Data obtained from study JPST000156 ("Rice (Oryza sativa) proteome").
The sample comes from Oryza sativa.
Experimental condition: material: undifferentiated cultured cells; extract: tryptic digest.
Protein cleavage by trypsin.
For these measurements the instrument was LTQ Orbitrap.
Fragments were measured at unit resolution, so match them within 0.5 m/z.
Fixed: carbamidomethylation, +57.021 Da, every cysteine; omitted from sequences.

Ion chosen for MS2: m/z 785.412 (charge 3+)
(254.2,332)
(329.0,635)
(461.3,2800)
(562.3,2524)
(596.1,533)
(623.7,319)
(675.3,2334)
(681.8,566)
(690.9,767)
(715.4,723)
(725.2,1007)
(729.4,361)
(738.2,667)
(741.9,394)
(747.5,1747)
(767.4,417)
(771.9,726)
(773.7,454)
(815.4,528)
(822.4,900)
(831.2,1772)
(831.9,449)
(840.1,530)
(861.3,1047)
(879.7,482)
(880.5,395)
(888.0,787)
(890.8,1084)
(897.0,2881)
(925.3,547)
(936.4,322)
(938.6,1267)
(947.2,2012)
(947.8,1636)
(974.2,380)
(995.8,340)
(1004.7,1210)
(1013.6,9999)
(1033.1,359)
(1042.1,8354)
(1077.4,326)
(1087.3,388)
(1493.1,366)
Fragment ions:
461.3 y4+
562.3 y5+ +T
675.3 y6+ +I
861.3 y8+ +SV
1087.3 y10+ +II
715.4 y13++ +VDQ
771.9 y14++ +L
815.4 y15++ +S
879.7 y16++ +E
936.4 y17++ +L
1013.6 y19++ +PG
1042.1 y20++ +G
1077.4 y21++ +A
596.1 b7+
725.2 b8+ +E
925.3 b10+ +SL
690.9 b14++
747.5 b15++ +I
897.0 b18++ +SVI
947.2 b19++ +T
1033.1 y20-H2O++
681.8 b14-H2O++
738.2 b15-H2O++
831.2 b17-H2O++
888.0 b18-H2O++
938.6 b19-H2O++
1004.7 b20++ or y19-H2O++
Possible identities:
1) (ac)-ASAGPGLESLVDQIISVITNDGR 0.99
Mods: acetylation on the N-terminus
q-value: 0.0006
Source protein: U6 snRNA-associated Sm-like protein LSm8 (LSM8, B9FLX7)
Precursor neutral mass: 2353.214 Da
Order not shown by the fragments: A1-S2, P5-G6, V11-Q13, S16-V17, N20-R23